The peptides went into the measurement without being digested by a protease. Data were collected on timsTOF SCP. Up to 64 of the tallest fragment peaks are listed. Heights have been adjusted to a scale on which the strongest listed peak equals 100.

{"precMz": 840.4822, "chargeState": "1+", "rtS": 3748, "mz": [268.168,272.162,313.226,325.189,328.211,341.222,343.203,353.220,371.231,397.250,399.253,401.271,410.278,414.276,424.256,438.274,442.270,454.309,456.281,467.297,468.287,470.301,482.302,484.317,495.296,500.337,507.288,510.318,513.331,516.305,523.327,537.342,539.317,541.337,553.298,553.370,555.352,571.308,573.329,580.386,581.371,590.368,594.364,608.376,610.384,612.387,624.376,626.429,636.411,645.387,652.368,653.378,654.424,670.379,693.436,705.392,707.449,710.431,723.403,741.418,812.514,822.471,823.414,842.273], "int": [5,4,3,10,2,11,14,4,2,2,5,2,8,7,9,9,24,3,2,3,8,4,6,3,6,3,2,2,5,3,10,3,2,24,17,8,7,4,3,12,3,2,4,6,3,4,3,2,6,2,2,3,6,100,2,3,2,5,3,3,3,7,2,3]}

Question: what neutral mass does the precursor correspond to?
Take the m/z, subtract 1.00728, multiply what remains by 1, and you get 839.475 Da.

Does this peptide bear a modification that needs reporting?
No modification to report.

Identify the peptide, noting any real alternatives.
GLPGLGLDV - secure

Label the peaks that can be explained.
670.38 y7; 553.30 internal-PGLGLD; 580.39 a7; 341.22 internal-GLGL; 325.19 b4; 438.27 b5; 410.28 a5; 822.47 p-H2O; 608.38 b7; 495.30 b6; 268.17 b3; 705.39 b8-H2O; 723.40 b8; 573.33 y6; 467.30 a6; 516.31 y5; 590.37 b7-H2O; 652.37 y7-H2O

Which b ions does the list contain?
b3, b4, b5, b6, b7 and b8.

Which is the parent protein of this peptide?
RNA-binding protein 12 (RBM12, Q9NTZ6), residues 761 to 769.